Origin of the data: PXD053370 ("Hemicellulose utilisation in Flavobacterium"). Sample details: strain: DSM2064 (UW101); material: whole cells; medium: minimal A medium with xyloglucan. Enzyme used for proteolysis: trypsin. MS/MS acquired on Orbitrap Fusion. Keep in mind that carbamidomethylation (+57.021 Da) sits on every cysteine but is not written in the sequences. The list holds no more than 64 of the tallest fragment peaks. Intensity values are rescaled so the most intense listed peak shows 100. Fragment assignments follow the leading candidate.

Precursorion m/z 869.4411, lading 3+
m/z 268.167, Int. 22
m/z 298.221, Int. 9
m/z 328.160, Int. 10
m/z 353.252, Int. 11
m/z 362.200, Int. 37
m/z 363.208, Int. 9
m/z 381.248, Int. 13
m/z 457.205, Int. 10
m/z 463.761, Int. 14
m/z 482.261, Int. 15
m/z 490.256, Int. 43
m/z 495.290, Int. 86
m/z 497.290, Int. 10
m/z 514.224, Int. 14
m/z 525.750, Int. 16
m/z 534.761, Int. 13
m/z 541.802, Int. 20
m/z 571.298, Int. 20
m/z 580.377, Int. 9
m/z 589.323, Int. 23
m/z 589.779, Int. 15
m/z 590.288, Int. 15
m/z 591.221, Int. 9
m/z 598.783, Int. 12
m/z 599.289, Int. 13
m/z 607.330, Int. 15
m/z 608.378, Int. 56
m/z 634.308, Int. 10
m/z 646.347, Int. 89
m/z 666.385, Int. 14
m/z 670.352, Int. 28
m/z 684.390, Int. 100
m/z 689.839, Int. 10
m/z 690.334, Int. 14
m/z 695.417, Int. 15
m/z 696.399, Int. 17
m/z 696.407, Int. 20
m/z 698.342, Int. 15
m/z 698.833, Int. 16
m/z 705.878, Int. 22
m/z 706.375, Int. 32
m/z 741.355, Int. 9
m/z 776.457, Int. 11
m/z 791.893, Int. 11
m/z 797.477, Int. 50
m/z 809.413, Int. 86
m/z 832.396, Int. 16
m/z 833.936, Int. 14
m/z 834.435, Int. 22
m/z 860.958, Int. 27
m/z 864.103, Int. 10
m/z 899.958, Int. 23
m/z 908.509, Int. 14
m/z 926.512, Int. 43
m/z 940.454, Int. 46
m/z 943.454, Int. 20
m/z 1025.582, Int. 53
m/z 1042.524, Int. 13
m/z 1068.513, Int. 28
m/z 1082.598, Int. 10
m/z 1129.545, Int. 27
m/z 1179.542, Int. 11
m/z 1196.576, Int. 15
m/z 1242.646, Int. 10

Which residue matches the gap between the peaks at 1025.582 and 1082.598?
A difference of 57.016 is observed; it matches glycine (G), residue mass 57.021.

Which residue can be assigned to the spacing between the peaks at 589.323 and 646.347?
Observed 57.024, residue mass 57.021, matched to glycine (G).

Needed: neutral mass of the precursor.
Evaluating 3 × (m/z − 1.00728) gives 2605.301 Da.

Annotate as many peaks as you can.
y3 = 362.200, y4 = 490.256, y5 = 589.323, y6 = 646.347, y7 = 809.413, y8 = 940.454, y9 = 1068.513, y9²⁺ = 534.761, y10 = 1196.576, y10²⁺ = 598.783, y11²⁺ = 634.308, y12²⁺ = 698.342, b6 = 571.298, b7 = 684.390, b8 = 797.477, b9 = 926.512, b10 = 1025.582, b11 = 1082.598, y9-H2O²⁺ = 525.750, y10-NH3 = 1179.542, y10-H2O²⁺ = 589.779, y10-NH3²⁺ = 590.288, y15-NH3²⁺ = 832.396, b5-H2O = 482.261, b7-H2O = 666.385, b9-H2O = 908.509, internal QAQ = 328.160, internal EQAQ = 457.205, y10²⁺+i = 599.289

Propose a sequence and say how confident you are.
TPSTIALLEVGEQAQQMYGVQSQK (prob. 99%)

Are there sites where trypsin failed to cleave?
Zero missed sites.

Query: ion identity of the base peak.
The ion observed at m/z 684.390 is b7. It represents the first 7 residues (TPSTIAL), charge 1+.

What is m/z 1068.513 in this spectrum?
That's y9 at m/z 1068.513, in other words the last 9 residues (QMYGVQSQK), charge 1+.